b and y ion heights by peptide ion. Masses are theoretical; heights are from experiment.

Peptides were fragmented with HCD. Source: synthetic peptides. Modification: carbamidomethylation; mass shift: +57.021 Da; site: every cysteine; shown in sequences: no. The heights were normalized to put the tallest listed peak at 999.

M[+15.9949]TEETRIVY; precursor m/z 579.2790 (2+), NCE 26
m=182.081 h=577 = y1
m=249.090 h=559 = b2
m=281.150 h=311 = y2
m=378.133 h=144 = b3
m=382.666 h=241 = b6++
m=394.234 h=24 = y3
m=439.208 h=999 = b7++
m=455.237 h=13 = y7++
m=488.742 h=828 = b8++
m=507.176 h=67 = b4
m=550.335 h=126 = y4
m=608.223 h=24 = b5
m=651.382 h=312 = y5
m=764.324 h=180 = b6
m=780.425 h=543 = y6
m=877.408 h=664 = b7
m=909.468 h=882 = y7
m=976.477 h=442 = b8
m=1010.515 h=247 = y8

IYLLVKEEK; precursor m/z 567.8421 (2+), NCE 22
m=147.113 h=108 = y1
m=276.155 h=419 = y2
m=277.155 h=904 = b2
m=373.226 h=20 = y6++
m=390.239 h=382 = b3
m=405.198 h=81 = y3
m=429.768 h=479 = y7++
m=430.268 h=193 = b7++
m=503.323 h=104 = b4
m=511.300 h=412 = y8++
m=533.293 h=185 = y4
m=602.391 h=93 = b5
m=632.361 h=375 = y5
m=730.486 h=23 = b6
m=745.445 h=531 = y6
m=858.529 h=999 = y7
m=859.529 h=689 = b7
m=988.571 h=105 = b8
m=1021.593 h=143 = y8

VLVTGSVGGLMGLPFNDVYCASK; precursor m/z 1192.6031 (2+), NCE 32
m=213.160 h=266 = b2
m=234.145 h=38 = y2
m=305.182 h=96 = y3
m=312.228 h=49 = b3
m=413.276 h=39 = b4
m=465.213 h=281 = y4
m=557.329 h=55 = b6
m=628.276 h=345 = y5
m=727.344 h=182 = y6
m=842.371 h=35 = y7
m=956.414 h=53 = y8
m=1200.535 h=999 = y10
m=1313.620 h=102 = y11
m=1370.641 h=273 = y12
m=1501.681 h=141 = y13
m=1728.808 h=106 = y16

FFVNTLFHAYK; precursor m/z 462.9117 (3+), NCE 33
m=147.113 h=653 = y1
m=295.144 h=509 = b2
m=310.176 h=327 = y2
m=381.213 h=487 = y3
m=497.261 h=446 = y8++
m=518.272 h=615 = y4
m=665.341 h=999 = y5
m=778.425 h=685 = y6
m=879.472 h=664 = y7
m=993.515 h=882 = y8

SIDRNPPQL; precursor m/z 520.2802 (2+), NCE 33
m=132.102 h=87 = y1
m=201.123 h=97 = b2
m=260.160 h=18 = y2
m=293.651 h=50 = b5++
m=316.150 h=14 = b3
m=342.177 h=151 = b6++
m=357.213 h=138 = y3
m=390.704 h=110 = b7++
m=454.266 h=234 = y4
m=454.733 h=45 = b8++
m=472.251 h=138 = b4
m=586.294 h=999 = b5
m=683.347 h=170 = b6
m=724.410 h=50 = y6
m=780.400 h=11 = b7
m=839.437 h=292 = y7
m=908.458 h=163 = b8

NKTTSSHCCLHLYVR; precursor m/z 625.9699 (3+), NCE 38
m=175.119 h=977 = y1
m=243.145 h=230 = b2
m=274.187 h=142 = y2
m=344.193 h=243 = b3
m=344.200 h=243 = y5++
m=437.251 h=471 = y3
m=550.335 h=497 = y4
m=560.773 h=141 = y8++
m=629.303 h=464 = y9++
m=687.394 h=769 = y5
m=716.335 h=175 = y11++
m=766.858 h=177 = y12++
m=800.478 h=379 = y6
m=817.382 h=367 = y13++
m=960.508 h=673 = y7
m=1120.539 h=999 = y8
m=1257.598 h=200 = y9
m=1431.662 h=175 = y11

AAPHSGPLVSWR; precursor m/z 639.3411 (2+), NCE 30
m=143.081 h=7 = b2
m=175.119 h=54 = y1
m=240.134 h=12 = b3
m=361.198 h=8 = y2
m=377.193 h=70 = b4
m=448.230 h=59 = y3
m=464.225 h=55 = b5
m=519.778 h=349 = y9++
m=521.247 h=23 = b6
m=547.299 h=26 = y4
m=568.304 h=999 = y10++
m=603.823 h=53 = y11++
m=757.436 h=102 = y6
m=814.457 h=296 = y7
m=830.452 h=17 = b9
m=901.489 h=661 = y8
m=1038.548 h=152 = y9
m=1135.601 h=57 = y10

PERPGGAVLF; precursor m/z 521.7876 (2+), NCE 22
m=166.086 h=288 = y1
m=227.103 h=19 = b2
m=279.170 h=344 = y2
m=333.172 h=23 = b7++
m=382.706 h=356 = b8++
m=383.204 h=150 = b3
m=439.248 h=999 = b9++
m=660.372 h=25 = y7
m=665.337 h=91 = b7
m=764.405 h=788 = b8
m=816.473 h=35 = y8
m=877.489 h=339 = b9
m=945.515 h=15 = y9

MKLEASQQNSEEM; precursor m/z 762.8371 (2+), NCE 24
m=150.058 h=521 = y1
m=260.143 h=339 = b2
m=279.101 h=573 = y2
m=373.227 h=143 = b3
m=408.144 h=119 = y3
m=495.176 h=165 = y4
m=502.269 h=478 = b4
m=515.753 h=68 = b9++
m=559.269 h=191 = b10++
m=573.307 h=534 = b5
m=609.218 h=153 = y5
m=623.790 h=362 = b11++
m=660.339 h=284 = b6
m=688.312 h=999 = b12++
m=697.317 h=39 = y12++
m=737.277 h=193 = y6
m=788.397 h=357 = b7
m=865.336 h=148 = y7
m=916.456 h=424 = b8
m=952.368 h=201 = y8
m=1023.405 h=144 = y9
m=1030.499 h=421 = b9
m=1117.531 h=323 = b10
m=1152.447 h=67 = y10
m=1246.573 h=928 = b11
m=1265.531 h=177 = y11
m=1375.616 h=276 = b12
m=1393.626 h=29 = y12

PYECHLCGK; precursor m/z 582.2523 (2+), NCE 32
m=147.113 h=290 = y1
m=204.134 h=346 = y2
m=261.123 h=398 = b2
m=364.165 h=589 = y3
m=390.166 h=205 = b3
m=400.673 h=35 = b6++
m=452.194 h=33 = y7++
m=477.249 h=363 = y4
m=480.689 h=47 = b7++
m=533.726 h=499 = y8++
m=550.197 h=37 = b4
m=614.308 h=392 = y5
m=687.255 h=268 = b5
m=774.339 h=486 = y6
m=800.340 h=191 = b6
m=903.381 h=999 = y7
m=960.370 h=108 = b7
m=1066.444 h=867 = y8

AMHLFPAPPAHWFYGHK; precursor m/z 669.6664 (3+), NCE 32
m=147.113 h=107 = y1
m=284.172 h=53 = y2
m=340.144 h=601 = b3
m=341.193 h=47 = y3
m=349.178 h=48 = b6++
m=433.223 h=40 = b8++
m=453.228 h=298 = b4
m=487.735 h=63 = y7++
m=504.257 h=77 = y4
m=571.780 h=111 = y9++
m=585.797 h=19 = b11++
m=600.296 h=234 = b5
m=620.307 h=999 = y10++
m=651.325 h=117 = y5
m=655.825 h=53 = y11++
m=678.837 h=20 = b12++
m=697.349 h=26 = b6
m=704.352 h=136 = y12++
m=768.386 h=174 = b7
m=777.886 h=151 = y13++
m=834.428 h=19 = y14++
m=837.404 h=162 = y6
m=902.957 h=12 = y15++
m=968.477 h=14 = y16++
m=974.463 h=88 = y7
m=1033.529 h=53 = b10
m=1045.500 h=66 = y8
m=1142.553 h=217 = y9
m=1239.606 h=197 = y10
m=1310.643 h=34 = y11
m=1407.696 h=27 = y12

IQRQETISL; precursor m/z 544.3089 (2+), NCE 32
m=132.102 h=351 = y1
m=219.134 h=999 = y2
m=242.150 h=35 = b2
m=328.180 h=44 = b5++
m=378.704 h=234 = b6++
m=398.251 h=81 = b3
m=478.762 h=79 = b8++
m=526.310 h=51 = b4
m=655.352 h=296 = b5
m=756.400 h=995 = b6
m=846.468 h=142 = y7
m=869.484 h=755 = b7
m=956.516 h=174 = b8
m=974.527 h=124 = y8

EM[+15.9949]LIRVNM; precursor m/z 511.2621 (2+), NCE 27
m=150.058 h=638 = y1
m=264.101 h=181 = y2
m=277.085 h=250 = b2
m=363.170 h=82 = y3
m=373.223 h=23 = y6++
m=390.169 h=74 = b3
m=446.741 h=38 = y7++
m=503.253 h=75 = b4
m=519.271 h=899 = y4
m=632.355 h=532 = y5
m=659.354 h=51 = b5
m=745.439 h=999 = y6
m=758.423 h=72 = b6
m=892.474 h=26 = y7

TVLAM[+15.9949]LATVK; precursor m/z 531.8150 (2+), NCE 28
m=147.113 h=72 = y1
m=201.123 h=999 = b2
m=246.181 h=29 = y2
m=314.207 h=145 = b3
m=339.696 h=35 = y6++
m=347.229 h=108 = y3
m=375.215 h=43 = y7++
m=385.245 h=31 = b4
m=418.266 h=75 = y4
m=431.757 h=478 = y8++
m=481.291 h=36 = y9++
m=531.350 h=111 = y5
m=532.280 h=14 = b5
m=645.364 h=6 = b6
m=678.385 h=177 = y6
m=716.401 h=14 = b7
m=749.423 h=392 = y7
m=862.507 h=806 = y8
m=961.575 h=10 = y9